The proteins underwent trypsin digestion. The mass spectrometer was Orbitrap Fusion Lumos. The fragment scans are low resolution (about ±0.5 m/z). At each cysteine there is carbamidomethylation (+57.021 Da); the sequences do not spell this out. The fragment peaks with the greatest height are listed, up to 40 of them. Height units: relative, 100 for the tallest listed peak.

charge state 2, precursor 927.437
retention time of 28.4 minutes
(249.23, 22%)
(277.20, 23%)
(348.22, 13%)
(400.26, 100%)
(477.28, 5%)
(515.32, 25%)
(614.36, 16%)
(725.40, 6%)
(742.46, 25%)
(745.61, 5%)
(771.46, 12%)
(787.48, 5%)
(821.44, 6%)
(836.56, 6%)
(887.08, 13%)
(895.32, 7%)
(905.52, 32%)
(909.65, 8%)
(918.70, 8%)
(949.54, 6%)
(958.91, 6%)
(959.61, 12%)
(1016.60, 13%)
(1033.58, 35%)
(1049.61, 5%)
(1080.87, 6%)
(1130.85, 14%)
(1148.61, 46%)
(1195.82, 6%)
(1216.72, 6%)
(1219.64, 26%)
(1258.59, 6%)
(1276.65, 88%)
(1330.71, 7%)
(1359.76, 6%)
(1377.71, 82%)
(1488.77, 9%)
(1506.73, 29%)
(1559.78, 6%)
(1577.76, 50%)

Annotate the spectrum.
249.23: a2
277.20: b2
348.22: b3
400.26: y4
477.28: b4
515.32: y5
614.36: y6
725.40: y7-NH3
742.46: y7
821.44: b8
905.52: y8
918.70: precursor-H2O²⁺
949.54: b9
1016.60: y9-NH3
1033.58: y9
1148.61: y10
1219.64: y11
1258.59: y12-H2O
1276.65: y12
1359.76: y13-H2O
1377.71: y13
1488.77: y14-H2O
1506.73: y14
1559.78: y15-H2O
1577.76: y15

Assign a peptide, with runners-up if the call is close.
YLAETGADQYQVDPAGR
Est. probability: 99%

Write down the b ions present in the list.
b2, b3, b4, b8 and b9.

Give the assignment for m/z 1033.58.
The identity of the m/z 1033.58 peak is y9: the last 9 residues (QYQVDPAGR), charge 1+.